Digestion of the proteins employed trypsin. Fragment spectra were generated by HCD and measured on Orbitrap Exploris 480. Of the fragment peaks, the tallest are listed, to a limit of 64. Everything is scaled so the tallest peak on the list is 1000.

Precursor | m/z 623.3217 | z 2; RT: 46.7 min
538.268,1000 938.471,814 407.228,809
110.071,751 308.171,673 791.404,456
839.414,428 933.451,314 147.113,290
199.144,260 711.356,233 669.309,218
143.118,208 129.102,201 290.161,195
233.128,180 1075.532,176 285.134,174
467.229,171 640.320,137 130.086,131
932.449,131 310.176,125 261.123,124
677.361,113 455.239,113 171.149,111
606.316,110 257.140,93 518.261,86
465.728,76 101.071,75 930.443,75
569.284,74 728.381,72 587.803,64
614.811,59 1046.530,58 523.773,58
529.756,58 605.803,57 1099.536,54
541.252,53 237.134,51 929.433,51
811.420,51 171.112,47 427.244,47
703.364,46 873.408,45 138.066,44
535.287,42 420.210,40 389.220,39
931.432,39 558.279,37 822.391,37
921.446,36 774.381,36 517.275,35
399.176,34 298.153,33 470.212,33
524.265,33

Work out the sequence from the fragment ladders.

Precursor m/z 623.3217, charge 2+, neutral mass 1244.629 Da.

y series, read from the C-terminus, beginning at water plus a proton (19.018):
y1 147.113: +128.095 = K
y2 310.176: +163.063 = Y
y3 407.228: +97.052 = P
y4 535.287: +128.059 = Q
y6 677.361: +142.074 = tentatively A + A
y7 791.404: +114.043 = N
y8 938.471: +147.067 = F
y9 1075.532: +137.061 = H
MH+ exceeds the last y ion by 170.10, corresponding to possibly A + V, or G + L/I

Beginning at a proton (1.007), read the b ions from the N-terminus:
b2 171.112: +170.105 = possibly A + V, or G + L/I
b3 308.171: +137.059 = H
b4 455.239: +147.068 = F
b5 569.284: +114.045 = N
b6 640.320: +71.036 = A
b7 711.356: +71.036 = A
b8 839.414: +128.058 = Q
b10 1099.536: +260.122 = possibly L/I + M(+15.99), or P + Y
Remaining mass between the last b ion and MH+ - H2O: 128.09 = K

Together the steps give <gap 170.105>HFNAAQPYK, with each open stretch written as its mass.

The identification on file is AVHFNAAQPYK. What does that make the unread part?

AV weighs 170.106, for the gap of 170.105.
Whole peptide: calculated 1244.630 Da, measured 1244.629.

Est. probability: 0.99
Annotation: 147.113 [y1], 310.176 [y2], 407.228 [y3], 535.287 [y4], 677.361 [y6], 791.404 [y7], 938.471 [y8], 1075.532 [y9], 538.268 [y9(2+)], 587.803 [y10(2+)], 171.112 [b2], 308.171 [b3], 455.239 [b4], 569.284 [b5], 640.320 [b6], 711.356 [b7], 839.414 [b8], 420.210 [b8(2+)], 1099.536 [b10], 129.102 [y1-H2O], 130.086 [y1-NH3], 389.220 [y3-H2O], 517.275 [y4-H2O], 518.261 [y4-NH3], 774.381 [y7-NH3], 921.446 [y8-NH3], 529.756 [y9-NH3(2+)], 290.161 [b3-H2O], 822.391 [b8-NH3], 143.118 [a2], 427.244 [a4], 811.420 [a8], 614.811 [p-NH3(2+)], 233.128 [internal PY-CO], 237.134 [internal VH], 257.140 [internal HF-CO], 261.123 [internal PY], 285.134 [internal HF], 399.176 [internal HFN], 470.212 [internal HFNA], 101.071 [Imm-Q], 110.071 [Imm-H]